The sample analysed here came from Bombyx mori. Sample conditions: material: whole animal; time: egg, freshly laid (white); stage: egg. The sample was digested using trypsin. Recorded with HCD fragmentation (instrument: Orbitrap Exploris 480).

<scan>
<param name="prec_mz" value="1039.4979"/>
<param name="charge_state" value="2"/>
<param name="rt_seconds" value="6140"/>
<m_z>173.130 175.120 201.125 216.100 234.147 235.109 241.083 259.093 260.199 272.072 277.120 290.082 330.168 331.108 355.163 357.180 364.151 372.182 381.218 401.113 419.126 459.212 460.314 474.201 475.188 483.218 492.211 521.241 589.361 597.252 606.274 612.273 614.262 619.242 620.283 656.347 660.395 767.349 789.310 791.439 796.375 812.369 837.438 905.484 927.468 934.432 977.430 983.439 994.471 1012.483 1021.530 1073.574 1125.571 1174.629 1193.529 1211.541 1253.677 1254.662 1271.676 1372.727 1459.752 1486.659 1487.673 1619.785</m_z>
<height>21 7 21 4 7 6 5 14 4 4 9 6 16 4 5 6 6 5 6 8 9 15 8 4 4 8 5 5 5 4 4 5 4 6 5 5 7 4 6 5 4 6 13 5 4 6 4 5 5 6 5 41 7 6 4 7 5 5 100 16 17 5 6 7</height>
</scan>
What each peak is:
  260.20 y2
  460.31 y4
  589.36 y5
  660.40 y6
  791.44 y7
  905.48 y8
  1073.57 y10
  1174.63 y11
  1271.68 y12
  1372.73 y13
  1459.75 y14
  1619.79 y15
  201.13 b2
  330.17 b3
  459.21 b4
  619.24 b5
  789.31 b7-H2O
  173.13 a2
  241.08 internal EE-H2O
  259.09 internal EE
  272.07 internal EC[+57.0215]-H2O
  290.08 internal EC[+57.0215]
  372.18 internal LEE
  401.11 internal EEC[+57.0215]-H2O
  419.13 internal EEC[+57.0215]
  614.26 internal PANMAE
Putative IDs:
#1 SLEEC[+57.0215]STPTPANMAESLIK (confidence 0.99)
Elemental formula: C86H144N22O33S2
Calculated mass: 2076.9708 Da
Backbone bonds with an ion: 14 of 18
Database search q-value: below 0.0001
Protein: 27 kDa glycoprotein (Q8T113)
Observed mass: 2076.981 Da